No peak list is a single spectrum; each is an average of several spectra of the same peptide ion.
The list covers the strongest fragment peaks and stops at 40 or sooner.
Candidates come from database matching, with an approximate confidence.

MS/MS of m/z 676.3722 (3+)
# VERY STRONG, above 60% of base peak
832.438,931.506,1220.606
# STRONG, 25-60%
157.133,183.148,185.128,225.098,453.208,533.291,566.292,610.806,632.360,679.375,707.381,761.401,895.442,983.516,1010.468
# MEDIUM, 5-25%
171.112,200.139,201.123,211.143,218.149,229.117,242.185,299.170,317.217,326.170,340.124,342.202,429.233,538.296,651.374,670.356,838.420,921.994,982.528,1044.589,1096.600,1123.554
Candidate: ALNLQ(deam)DKQAIVAEVSEVAK
Match probability: 50%
Other possibilities: ALNLQDKQ(deam)AIVAEVSEVAK (45%)
The fragments leave the site open.
Protein match: Large ribosomal subunit protein uL10 (rplJ, P0A7J3)
Position in protein: 2-20
Species: Escherichia coli
Peak assignments for the first candidate:
  157.133 a2
  171.112 VA internal
  185.128 b2
  200.139 y2-H2O
  201.123 y2-NH3
  218.149 y2
  229.117 EV internal
  299.170 b3
  317.217 y3
  429.233 y4-NH3
  533.291 y5
  632.360 y6
  761.401 y7
  832.438 y8
  895.442 b8-NH3
  921.994 y17++
  931.506 y9
  983.516 b9
  1044.589 y10
  1096.600 b10

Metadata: The specimen is from Escherichia coli. For these spectra the fragmentation method was HCD.